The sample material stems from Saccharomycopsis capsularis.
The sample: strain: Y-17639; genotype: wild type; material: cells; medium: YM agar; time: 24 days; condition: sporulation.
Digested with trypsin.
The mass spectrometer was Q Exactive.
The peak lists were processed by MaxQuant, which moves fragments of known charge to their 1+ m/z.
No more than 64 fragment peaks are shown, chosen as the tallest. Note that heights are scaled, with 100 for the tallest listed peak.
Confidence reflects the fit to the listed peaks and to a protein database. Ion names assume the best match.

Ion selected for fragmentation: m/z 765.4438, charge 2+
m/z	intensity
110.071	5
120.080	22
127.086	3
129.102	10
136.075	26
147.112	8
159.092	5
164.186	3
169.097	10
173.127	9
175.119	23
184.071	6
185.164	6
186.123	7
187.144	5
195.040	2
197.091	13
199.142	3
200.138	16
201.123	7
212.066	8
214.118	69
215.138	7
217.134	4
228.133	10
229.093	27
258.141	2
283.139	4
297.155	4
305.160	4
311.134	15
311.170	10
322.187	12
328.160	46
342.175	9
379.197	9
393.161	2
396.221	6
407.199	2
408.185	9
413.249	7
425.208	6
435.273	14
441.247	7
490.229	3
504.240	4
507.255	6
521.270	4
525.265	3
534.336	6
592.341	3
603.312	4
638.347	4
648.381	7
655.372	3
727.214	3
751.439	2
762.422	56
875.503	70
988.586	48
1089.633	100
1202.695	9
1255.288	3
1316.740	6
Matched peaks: 175.119 y1 +R; 322.187 y2 +F; 435.273 y3 +I; 534.336 y4 +V; 648.381 y5 +N; 762.422 y6 +N; 875.503 y7 +L; 988.586 y8 +L; 1089.633 y9 +T; 214.118 b2 +VN; 328.160 b3 +N; 441.247 b4 +L; 655.372 b6 +TL; 305.160 y2-NH3; 197.091 b2-NH3; 311.134 b3-NH3; 525.265 b5-NH3; 638.347 b6-NH3; 751.439 b7-NH3; 186.123 a2; 413.249 a4; 187.144 internal-LT-CO; 200.138 internal-NL-CO; 215.138 internal-LT; 228.133 internal-NL; 229.093 internal-NN; 342.175 internal-NNL; 120.080 imm F
Candidate peptides: {"VNNLTLLNNVIFR": "99%"}
Modifications: none
Theoretical neutral mass: 1528.8726 Da
Mass error: +0.3 ppm
Intensity explained: 74%
Bond coverage: 11 of 12
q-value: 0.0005
From protein: Ggc1 protein (DASC09_060510, A0AAV5QUW7)
Position in protein: 47-59
Order not shown by the fragments: V1-N2